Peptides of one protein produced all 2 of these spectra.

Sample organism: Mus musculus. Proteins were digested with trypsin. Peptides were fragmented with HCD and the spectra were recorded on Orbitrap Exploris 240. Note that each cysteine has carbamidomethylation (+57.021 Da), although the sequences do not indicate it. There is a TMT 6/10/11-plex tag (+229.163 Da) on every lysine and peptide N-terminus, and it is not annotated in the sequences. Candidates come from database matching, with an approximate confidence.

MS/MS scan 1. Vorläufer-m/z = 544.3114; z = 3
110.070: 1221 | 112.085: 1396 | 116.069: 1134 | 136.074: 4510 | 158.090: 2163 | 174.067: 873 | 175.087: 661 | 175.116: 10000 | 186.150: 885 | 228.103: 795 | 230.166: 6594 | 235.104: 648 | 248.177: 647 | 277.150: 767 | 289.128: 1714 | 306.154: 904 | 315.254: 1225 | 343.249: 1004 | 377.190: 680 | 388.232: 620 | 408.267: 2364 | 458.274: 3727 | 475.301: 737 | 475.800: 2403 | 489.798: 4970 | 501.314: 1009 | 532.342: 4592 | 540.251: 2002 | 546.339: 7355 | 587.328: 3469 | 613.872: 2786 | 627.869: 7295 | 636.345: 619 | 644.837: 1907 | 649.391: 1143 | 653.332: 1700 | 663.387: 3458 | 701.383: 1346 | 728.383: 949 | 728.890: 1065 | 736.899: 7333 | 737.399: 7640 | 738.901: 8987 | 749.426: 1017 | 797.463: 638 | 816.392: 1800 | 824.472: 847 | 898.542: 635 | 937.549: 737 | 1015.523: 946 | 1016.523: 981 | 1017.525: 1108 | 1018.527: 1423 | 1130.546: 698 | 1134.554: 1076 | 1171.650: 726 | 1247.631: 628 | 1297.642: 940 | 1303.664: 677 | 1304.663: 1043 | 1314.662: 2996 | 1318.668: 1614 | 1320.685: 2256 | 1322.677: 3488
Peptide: IDKYLYAMR, 99%
Assignments: 112.085 (imm(R-NH3)), 136.074 (imm(Y)), 158.090 (y1-NH3), 175.116 (y1), 230.166 (tag ion), 235.104 (int YA), 277.150 (int YL), 289.128 (y2-NH3), 306.154 (y2), 315.254 (a1), 343.249 (b1), 377.190 (y3), 408.267 (b3^2+), 458.274 (b2), 489.798 (b4^2+), 540.251 (y4), 546.339 (b5^2+), 587.328 (y7^2+), 627.869 (b6^2+), 636.345 (int DKY), 644.837 (y8^2+), 653.332 (y5), 663.387 (b7^2+), 749.426 (int DKYL), 797.463 (int KYLY), 816.392 (y6)

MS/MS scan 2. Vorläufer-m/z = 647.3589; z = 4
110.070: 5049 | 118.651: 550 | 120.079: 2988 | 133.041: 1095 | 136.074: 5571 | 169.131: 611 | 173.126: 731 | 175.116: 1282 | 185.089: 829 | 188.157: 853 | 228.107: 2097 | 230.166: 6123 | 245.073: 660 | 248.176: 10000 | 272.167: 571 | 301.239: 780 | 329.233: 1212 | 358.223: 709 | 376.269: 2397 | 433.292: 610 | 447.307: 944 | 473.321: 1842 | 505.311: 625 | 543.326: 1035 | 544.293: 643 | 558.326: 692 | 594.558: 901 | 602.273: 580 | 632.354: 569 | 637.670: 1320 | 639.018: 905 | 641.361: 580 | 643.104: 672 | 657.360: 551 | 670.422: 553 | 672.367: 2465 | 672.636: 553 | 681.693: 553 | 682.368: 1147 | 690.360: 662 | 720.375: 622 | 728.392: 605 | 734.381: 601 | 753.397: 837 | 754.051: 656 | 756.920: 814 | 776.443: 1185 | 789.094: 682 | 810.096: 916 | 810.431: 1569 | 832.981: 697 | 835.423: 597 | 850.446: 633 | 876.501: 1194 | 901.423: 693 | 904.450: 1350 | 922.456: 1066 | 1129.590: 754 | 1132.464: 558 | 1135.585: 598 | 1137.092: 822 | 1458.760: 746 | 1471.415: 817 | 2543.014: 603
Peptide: VVDEYSLNSGKQRFEK, 99%
Assignments: 120.079 (imm(F)), 136.074 (imm(Y)), 230.166 (tag ion), 301.239 (a1), 329.233 (b1), 376.269 (y1), 505.311 (y2), 543.326 (b3), 639.018 (y12^3+), 643.104 (p-NH3^4+), 672.367 (b4), 720.375 (y14^3+), 753.397 (y15^3+), 776.443 (y9^2+), 832.981 (y10^2+), 835.423 (b5), 876.501 (y11^2+), 904.450 (b6-H2O), 922.456 (b6), 1129.590 (y15^2+)

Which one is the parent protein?
Hexokinase-1 (Hk1, P17710).

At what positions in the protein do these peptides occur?
IDKYLYAMR (78-86), VVDEYSLNSGKQRFEK (784-799).

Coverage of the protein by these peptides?
Together they cover 25 out of 974 residues (3%).